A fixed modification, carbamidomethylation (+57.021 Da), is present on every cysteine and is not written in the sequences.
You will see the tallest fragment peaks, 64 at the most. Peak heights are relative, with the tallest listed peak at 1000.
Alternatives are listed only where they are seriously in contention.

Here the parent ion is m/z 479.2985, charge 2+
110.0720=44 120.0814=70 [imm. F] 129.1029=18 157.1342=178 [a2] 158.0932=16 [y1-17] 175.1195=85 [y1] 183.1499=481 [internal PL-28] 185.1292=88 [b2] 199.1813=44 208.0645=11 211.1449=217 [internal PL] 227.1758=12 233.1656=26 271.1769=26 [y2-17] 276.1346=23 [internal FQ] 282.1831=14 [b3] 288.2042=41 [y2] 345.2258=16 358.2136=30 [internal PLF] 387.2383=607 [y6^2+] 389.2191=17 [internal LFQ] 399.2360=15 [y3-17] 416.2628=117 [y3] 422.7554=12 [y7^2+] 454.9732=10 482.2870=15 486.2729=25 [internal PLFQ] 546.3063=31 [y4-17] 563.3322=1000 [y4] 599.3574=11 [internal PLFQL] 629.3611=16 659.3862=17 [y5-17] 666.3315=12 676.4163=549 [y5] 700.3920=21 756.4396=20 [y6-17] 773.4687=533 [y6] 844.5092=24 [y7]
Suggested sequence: LAPLFQLR
Match confidence: firm, 99%
PTMs: none
Chemical formula: C46H76N12O10
Theoretical neutral mass: 956.5807 Da
Error: +1.8 ppm
Protein match: Amphoterin-induced protein 3 (AMIGO3, Q86WK7)
Position in protein: 81-88
Taxon: Homo sapiens
Neutral mass: 956.582 Da
Residues whose order the peaks leave open: none

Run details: Sample species: Homo sapiens. For these spectra the fragmentation method was HCD.